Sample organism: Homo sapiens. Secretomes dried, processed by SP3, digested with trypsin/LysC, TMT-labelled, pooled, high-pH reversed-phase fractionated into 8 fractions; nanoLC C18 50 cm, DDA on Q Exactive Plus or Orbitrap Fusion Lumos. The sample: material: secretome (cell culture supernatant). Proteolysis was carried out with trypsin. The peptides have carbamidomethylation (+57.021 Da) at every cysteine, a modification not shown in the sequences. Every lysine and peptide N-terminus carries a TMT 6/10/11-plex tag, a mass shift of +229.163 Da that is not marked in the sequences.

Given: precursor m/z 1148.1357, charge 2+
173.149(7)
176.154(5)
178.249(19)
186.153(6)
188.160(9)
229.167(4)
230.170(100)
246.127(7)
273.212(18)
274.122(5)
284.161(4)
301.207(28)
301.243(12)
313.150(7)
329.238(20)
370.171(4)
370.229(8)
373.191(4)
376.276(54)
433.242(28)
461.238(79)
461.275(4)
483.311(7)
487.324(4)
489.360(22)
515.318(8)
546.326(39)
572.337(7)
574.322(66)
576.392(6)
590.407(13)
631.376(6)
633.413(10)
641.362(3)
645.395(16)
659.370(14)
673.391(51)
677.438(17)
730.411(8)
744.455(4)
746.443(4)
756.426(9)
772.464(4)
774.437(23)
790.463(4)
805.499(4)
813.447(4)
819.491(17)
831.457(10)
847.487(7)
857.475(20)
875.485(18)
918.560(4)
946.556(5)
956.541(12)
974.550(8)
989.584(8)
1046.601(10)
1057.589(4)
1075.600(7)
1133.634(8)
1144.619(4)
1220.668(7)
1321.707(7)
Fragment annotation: 376.276 y1 +K, 489.360 y2 +I, 590.407 y3 +T, 677.438 y4 +S, 805.499 y5 +Q, 989.584 y7 +PS, 1046.601 y8 +G, 1133.634 y9 +S, 1220.668 y10 +S, 1321.707 y11 +T, 301.207 b1 +A, 461.238 b2 +C, 574.322 b3 +L, 673.391 b4 +V, 774.437 b5 +T, 875.485 b6 +T, 974.550 b7 +V, 1075.600 b8 +T, 756.426 b5-H2O, 857.475 b6-H2O, 956.541 b7-H2O, 1057.589 b8-H2O, 1144.619 b9-H2O, 273.212 a1, 433.242 a2, 546.326 a3, 645.395 a4, 746.443 a5, 847.487 a6, 946.556 a7, 246.127 CL-CO internal, 274.122 CL internal, 313.150 PSQ internal, 370.171 GPSQ internal, 373.191 CLV internal, 230.170 intact tag
Rank 1: ACLVTTVTSSGPSQSTIK - 99%
PTMs: only the fixed ones
Elemental formula: C92[13C]8H173N23[15N]2O33S
Precursor mass error: +0.5 ppm
Share of listed intensity explained: 77%
Cleavages seen: 16 of 17
Source protein: WD repeat-containing protein 11 (WDR11, Q9BZH6)
Organism: Homo sapiens